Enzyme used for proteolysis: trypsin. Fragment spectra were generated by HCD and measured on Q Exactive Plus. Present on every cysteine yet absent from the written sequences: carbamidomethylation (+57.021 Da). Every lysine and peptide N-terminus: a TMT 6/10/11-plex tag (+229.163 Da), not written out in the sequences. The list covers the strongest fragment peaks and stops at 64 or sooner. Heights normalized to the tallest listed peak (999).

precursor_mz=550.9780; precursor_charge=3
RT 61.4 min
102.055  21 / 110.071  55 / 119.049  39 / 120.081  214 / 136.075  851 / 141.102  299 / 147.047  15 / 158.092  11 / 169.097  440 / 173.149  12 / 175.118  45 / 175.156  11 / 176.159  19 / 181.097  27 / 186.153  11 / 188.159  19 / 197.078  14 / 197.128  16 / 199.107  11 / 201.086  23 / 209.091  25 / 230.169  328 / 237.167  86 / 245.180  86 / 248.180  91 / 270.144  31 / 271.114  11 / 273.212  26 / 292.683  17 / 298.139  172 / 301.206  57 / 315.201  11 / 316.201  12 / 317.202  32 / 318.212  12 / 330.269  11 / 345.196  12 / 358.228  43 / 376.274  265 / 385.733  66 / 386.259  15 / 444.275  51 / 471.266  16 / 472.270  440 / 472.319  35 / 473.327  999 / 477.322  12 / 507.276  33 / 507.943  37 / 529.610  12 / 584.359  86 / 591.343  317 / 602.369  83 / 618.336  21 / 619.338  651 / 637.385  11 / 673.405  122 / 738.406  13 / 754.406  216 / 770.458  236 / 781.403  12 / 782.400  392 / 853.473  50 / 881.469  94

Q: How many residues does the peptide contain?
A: Its length is 11 residues.

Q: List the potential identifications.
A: AGNFYVPAEPK (confidence 99%)

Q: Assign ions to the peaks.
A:
- imm(E), 102.055
- imm(F), 120.081
- imm(Y), 136.075
- internal PA-28, 141.102
- internal PA, 169.097
- internal VP, 197.128
- internal AE, 201.086
- cleaved tag, 230.169
- y(2)^2, 237.167
- a(1), 273.212
- y(3)-18^2, 292.683
- internal PAE, 298.139
- b(1), 301.206
- b(2), 358.228
- y(1), 376.274
- y(5)^2, 385.733
- a(3), 444.275
- b(3), 472.270
- y(2), 473.327
- y(3)-18, 584.359
- a(4), 591.343
- y(3), 602.369
- b(4), 619.338
- y(4), 673.405
- a(5), 754.406
- y(5), 770.458
- b(5), 782.400
- a(6), 853.473
- b(6), 881.469

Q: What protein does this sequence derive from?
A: Large ribosomal subunit protein uL30 (Rpl7, P14148), residues 100 to 110.

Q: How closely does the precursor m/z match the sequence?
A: Calc. m/z 550.9800, error -3.7 ppm.